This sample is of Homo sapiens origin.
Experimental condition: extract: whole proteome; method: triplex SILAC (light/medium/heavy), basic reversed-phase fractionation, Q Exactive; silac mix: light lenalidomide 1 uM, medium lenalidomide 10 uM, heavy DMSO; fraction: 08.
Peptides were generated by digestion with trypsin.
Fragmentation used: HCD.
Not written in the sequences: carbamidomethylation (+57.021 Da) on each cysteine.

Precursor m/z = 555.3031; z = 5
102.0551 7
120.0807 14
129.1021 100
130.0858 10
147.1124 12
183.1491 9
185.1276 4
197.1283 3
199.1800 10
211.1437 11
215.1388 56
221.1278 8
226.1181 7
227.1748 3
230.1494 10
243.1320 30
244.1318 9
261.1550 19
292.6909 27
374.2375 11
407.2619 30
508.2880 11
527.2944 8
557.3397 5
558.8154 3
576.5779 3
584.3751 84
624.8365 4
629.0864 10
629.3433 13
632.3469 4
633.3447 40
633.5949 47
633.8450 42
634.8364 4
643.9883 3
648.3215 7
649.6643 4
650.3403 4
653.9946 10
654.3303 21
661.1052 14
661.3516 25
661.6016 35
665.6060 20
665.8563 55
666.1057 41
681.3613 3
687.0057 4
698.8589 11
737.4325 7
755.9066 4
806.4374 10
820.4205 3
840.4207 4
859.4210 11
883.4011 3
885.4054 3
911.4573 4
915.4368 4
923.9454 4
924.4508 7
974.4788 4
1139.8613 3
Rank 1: LENDGSRKPGVIDKFTSDTKPIINK, fairly high
Modifications: none
Calculated mass: 2771.4818 Da
Backbone bonds with an ion: 10 of 24
Organism: Homo sapiens
Measured neutral mass: 2771.479 Da
Order not shown by the fragments: L1-E2, N3-I12, D13-K14, S17-D18, T19-K20, P21-I22
Fragment assignments: 102.0551 imm. E, 120.0807 imm. F, 129.1021 y1-18, 130.0858 y1-17, 147.1124 y1, 215.1388 a2, 243.1320 b2, 244.1318 y2-17, 261.1550 y2, 292.6909 y5^2, 374.2375 y3, 407.2619 y7^2, 508.2880 y9^2, 558.8154 y10^2, 584.3751 y5, 624.8365 b12-18^2, 632.3469 y11^2, 633.8450 b12^2, 653.9946 b18^3, 654.3303 b18^3 M+1, 820.4205 b15-17^2